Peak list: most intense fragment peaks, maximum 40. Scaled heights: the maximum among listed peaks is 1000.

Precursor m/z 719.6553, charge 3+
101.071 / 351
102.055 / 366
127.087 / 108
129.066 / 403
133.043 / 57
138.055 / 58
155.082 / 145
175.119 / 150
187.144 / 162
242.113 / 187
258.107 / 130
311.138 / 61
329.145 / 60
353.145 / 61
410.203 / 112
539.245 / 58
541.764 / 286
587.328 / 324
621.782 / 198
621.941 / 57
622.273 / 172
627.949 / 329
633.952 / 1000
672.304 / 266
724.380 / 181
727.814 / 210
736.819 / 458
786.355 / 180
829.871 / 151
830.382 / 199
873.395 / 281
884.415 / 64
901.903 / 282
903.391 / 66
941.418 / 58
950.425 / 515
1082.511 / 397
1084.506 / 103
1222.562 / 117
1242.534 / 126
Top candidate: GAEPGSSVETC(+57.02)PTC(+57.02)HGAGQVR 0.99
Mods: carbamidomethylation on C11 and carbamidomethylation on C14
Calculated monoisotopic mass: 2155.9375 Da
Matched intensity: 82%
Precursor neutral mass: 2155.944 Da
Ion assignments: y1 = 175.119, y6 = 587.328, y7 = 724.380, y8 = 884.415, y10 = 1082.511, y10(2+) = 541.764, y11 = 1242.534, y11(2+) = 621.782, y12(2+) = 672.304, y13(2+) = 736.819, y14(2+) = 786.355, y15(2+) = 829.871, y16(2+) = 873.395, y17(2+) = 901.903, y18(2+) = 950.425, y18(3+) = 633.952, b2 = 129.066, b3 = 258.107, y13-H2O(2+) = 727.814, y18-H2O(2+) = 941.418, a2 = 101.071, internal PG-CO = 127.087, internal PG = 155.082, internal PGS = 242.113, internal PGSS = 329.145, imm(E) = 102.055, imm(C(cam)) = 133.043

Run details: Protein cleavage by trypsin. The instrument in this experiment was Q Exactive HF; ions were fragmented by HCD.